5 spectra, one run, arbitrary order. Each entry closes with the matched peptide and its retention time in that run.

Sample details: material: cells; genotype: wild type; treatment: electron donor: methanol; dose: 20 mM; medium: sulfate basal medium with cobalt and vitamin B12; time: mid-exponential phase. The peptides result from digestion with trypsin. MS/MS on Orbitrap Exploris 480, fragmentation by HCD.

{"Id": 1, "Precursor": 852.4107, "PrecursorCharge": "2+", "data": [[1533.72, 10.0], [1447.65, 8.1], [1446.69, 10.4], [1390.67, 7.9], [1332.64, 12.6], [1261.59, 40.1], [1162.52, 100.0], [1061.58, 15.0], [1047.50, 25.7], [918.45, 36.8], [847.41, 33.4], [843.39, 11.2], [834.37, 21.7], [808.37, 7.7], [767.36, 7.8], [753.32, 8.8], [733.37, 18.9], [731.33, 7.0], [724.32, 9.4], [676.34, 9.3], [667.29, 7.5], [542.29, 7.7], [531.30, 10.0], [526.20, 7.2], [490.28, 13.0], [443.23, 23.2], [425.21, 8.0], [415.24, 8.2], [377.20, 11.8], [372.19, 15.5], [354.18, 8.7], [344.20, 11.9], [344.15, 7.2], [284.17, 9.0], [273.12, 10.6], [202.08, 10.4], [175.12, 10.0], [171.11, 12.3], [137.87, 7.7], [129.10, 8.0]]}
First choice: VASGGAVDEANGADLAMR
Confidence in the match: near certain, 99%
Lower-ranked matches: none close
Peak assignments: 175.12 is y1; 377.20 is y3; 490.28 is y4; 676.34 is y6; 733.37 is y7; 847.41 is y8; 918.45 is y9; 1047.50 is y10; 1162.52 is y11; 1261.59 is y12; 1332.64 is y13; 1446.69 is y15; 1533.72 is y16; 767.36 is y16^2; 171.11 is b2; 372.19 is b5; 443.23 is b6; 542.29 is b7; 354.18 is b5-H2O; 425.21 is b6-H2O; 344.20 is a5; 415.24 is a6; 843.39 is precursor-H2O^2; 202.08 is int. SGG; 273.12 is int. ASGG
RT: 21.9 min

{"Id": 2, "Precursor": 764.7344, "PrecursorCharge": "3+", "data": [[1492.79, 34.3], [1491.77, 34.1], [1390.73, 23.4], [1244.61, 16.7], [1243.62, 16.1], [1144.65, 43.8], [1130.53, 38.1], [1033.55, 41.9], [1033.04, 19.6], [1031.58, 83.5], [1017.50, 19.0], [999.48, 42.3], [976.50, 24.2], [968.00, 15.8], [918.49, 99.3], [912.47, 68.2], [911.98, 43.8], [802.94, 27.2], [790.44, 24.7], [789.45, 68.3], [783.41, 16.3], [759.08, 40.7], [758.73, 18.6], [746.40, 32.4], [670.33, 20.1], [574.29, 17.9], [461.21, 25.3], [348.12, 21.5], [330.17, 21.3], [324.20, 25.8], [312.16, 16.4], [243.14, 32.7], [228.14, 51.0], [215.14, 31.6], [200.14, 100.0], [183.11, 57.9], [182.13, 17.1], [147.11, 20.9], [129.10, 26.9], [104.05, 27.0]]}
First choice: QVLESMITDMLIESEANKLK
Confidence in the match: near certain, 99%
Lower-ranked matches: none close
Peak assignments: 147.11 is y1; 789.45 is y7; 918.49 is y8; 1031.58 is y9; 1144.65 is y10; 1390.73 is y12; 1491.77 is y13; 746.40 is y13^2; 802.94 is y14^2; 911.98 is y16^2; 976.50 is y17^2; 1033.04 is y18^2; 228.14 is b2; 1017.50 is b9; 129.10 is y1-H2O; 968.00 is y17-NH3^2; 324.20 is b3-NH3; 670.33 is b6-H2O; 783.41 is b7-H2O; 999.48 is b9-H2O; 1130.53 is b10-H2O; 1243.62 is b11-H2O; 1244.61 is b11-NH3; 200.14 is a2; 758.73 is precursor-H2O^3; 759.08 is precursor-NH3^3; 215.14 is int. IT; 243.14 is int. LE; 312.16 is int. LES-H2O; 330.17 is int. LES; 348.12 is int. ESM; 461.21 is int. LESM; 104.05 is M immonium; 1033.55 is y18^2 isotope; 1492.79 is y13 isotope
RT: 48.4 min

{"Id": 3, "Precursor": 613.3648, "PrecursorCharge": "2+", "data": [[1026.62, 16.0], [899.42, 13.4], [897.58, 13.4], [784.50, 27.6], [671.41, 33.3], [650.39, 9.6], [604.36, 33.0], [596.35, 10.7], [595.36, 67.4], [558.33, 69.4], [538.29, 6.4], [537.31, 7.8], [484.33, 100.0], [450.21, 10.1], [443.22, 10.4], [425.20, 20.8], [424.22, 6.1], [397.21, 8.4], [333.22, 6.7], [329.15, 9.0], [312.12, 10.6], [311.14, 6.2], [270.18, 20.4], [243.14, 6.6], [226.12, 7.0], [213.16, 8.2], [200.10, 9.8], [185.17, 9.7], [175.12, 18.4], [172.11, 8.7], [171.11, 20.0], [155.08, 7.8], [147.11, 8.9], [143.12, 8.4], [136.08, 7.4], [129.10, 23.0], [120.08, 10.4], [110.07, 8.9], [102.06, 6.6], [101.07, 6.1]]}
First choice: QAELLLPQSVK
Confidence in the match: near certain, 99%
Lower-ranked matches: none close
Peak assignments: 147.11 is y1; 333.22 is y3; 558.33 is y5; 671.41 is y6; 784.50 is y7; 897.58 is y8; 1026.62 is y9; 200.10 is b2; 329.15 is b3; 129.10 is y1-H2O; 311.14 is b3-H2O; 312.12 is b3-NH3; 424.22 is b4-H2O; 425.20 is b4-NH3; 537.31 is b5-H2O; 538.29 is b5-NH3; 650.39 is b6-H2O; 101.07 is a1; 172.11 is a2; 604.36 is precursor-H2O^2; 226.12 is int. PQ; 243.14 is int. EL; 102.06 is E immonium
RT: 27.2 min

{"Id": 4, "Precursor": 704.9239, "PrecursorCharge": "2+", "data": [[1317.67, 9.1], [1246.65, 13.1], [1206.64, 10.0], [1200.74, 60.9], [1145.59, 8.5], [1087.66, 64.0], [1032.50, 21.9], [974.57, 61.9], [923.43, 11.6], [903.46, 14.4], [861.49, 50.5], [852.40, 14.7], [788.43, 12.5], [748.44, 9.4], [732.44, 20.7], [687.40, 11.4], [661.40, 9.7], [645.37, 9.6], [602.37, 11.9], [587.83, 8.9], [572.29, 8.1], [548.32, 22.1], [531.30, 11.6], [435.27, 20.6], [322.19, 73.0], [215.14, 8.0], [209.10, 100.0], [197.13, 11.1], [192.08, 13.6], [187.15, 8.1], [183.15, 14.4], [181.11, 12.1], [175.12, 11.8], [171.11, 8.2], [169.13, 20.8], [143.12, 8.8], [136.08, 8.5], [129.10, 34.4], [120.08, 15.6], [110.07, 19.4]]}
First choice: AHLLLEALPYIR
Confidence in the match: near certain, 99%
Lower-ranked matches: none close
Peak assignments: 175.12 is y1; 548.32 is y4; 732.44 is y6; 861.49 is y7; 974.57 is y8; 1087.66 is y9; 1200.74 is y10; 209.10 is b2; 322.19 is b3; 435.27 is b4; 748.44 is b7; 531.30 is y4-NH3; 181.11 is a2; 110.07 is H immonium; 136.08 is Y immonium
Looks chimeric with: VPPIPGRELAGVTTLATLEDADGLREK, 4+, precursor 705.39. Ions: 197.13 is b2; 602.37 is y5; 788.43 is y7; 903.46 is y8; 1032.50 is y9; 1145.59 is y10; 1317.67 is y12
RT: 36.3 min

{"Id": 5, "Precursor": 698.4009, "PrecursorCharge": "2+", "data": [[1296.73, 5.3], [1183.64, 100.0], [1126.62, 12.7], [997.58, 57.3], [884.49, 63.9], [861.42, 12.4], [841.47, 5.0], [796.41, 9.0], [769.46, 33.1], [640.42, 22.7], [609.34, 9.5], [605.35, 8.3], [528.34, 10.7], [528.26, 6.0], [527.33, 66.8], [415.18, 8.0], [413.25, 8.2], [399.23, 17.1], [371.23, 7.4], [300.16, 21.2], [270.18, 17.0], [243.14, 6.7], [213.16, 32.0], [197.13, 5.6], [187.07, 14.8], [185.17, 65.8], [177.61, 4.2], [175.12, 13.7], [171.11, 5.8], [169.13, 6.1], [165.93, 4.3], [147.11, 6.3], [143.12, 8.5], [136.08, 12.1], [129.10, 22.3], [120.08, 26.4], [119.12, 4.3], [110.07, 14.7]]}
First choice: VLGELDELPLAAR
Confidence in the match: near certain, 99%
Lower-ranked matches: none close
Peak assignments: 175.12 is y1; 527.33 is y5; 640.42 is y6; 769.46 is y7; 884.49 is y8; 997.58 is y9; 1126.62 is y10; 1183.64 is y11; 1296.73 is y12; 213.16 is b2; 270.18 is b3; 399.23 is b4; 185.17 is a2; 371.23 is a4; 143.12 is int. LG-CO; 171.11 is int. LG; 187.07 is int. GE; 243.14 is int. EL; 300.16 is int. LGE; 415.18 is int. GELD
RT: 34.8 min